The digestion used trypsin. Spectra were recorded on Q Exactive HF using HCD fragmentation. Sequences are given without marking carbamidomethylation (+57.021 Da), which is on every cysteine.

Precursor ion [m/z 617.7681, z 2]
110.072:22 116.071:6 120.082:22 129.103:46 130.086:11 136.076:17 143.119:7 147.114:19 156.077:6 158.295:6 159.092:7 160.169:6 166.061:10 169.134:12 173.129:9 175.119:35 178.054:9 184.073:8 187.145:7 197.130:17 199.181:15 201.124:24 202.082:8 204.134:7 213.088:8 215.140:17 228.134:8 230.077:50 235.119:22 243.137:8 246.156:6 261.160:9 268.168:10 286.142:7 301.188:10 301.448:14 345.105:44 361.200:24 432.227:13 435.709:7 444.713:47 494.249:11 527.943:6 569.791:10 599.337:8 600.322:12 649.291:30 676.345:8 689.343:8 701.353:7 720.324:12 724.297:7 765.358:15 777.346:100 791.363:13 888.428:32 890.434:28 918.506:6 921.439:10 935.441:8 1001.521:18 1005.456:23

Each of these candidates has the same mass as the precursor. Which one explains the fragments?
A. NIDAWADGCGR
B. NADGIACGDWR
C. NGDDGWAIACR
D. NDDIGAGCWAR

NDDIGAGCWAR (D). Matches among the b and y ions: 2 for A, 2 for B, 1 for C and 9 for D.

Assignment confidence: 99%
Identified fragments:
y7	777.346
b2	230.077
b3	345.105
y1	175.119
y5	649.291
y8	890.434
y9	1005.456
y6	720.324
a2	202.082
DIG internal	286.142
Imm-W	159.092
y2	246.156